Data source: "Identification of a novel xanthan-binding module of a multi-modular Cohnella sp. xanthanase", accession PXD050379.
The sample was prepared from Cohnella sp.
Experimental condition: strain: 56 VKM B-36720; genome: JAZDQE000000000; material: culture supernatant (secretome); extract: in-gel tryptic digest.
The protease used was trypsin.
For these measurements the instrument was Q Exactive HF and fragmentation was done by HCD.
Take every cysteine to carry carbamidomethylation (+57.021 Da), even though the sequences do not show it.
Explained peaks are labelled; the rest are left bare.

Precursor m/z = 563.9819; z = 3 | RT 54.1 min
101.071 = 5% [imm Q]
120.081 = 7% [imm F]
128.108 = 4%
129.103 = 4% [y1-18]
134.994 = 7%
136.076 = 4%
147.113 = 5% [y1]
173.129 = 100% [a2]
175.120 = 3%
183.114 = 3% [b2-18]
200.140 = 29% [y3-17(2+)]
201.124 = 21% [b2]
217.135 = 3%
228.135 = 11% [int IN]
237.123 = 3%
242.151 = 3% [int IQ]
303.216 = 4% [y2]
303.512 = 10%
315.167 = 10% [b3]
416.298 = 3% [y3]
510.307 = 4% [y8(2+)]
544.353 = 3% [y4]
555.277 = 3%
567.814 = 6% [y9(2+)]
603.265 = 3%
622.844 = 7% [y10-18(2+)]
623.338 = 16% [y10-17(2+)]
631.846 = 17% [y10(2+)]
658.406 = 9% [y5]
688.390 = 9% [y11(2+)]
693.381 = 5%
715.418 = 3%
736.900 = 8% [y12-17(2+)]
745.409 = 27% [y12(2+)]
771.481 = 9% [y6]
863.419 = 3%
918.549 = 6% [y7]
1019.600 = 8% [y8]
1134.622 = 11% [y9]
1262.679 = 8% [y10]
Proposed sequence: SINIQDTFLNQLRK
Probability correct: 99%
Chemical formula: C74H124N22O23; Monoisotopic mass: 1688.9210 Da; Error: +1.7 ppm; Intensity explained: 88%; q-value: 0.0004; Observed mass: 1688.924 Da; Order not shown by the fragments: S1-I2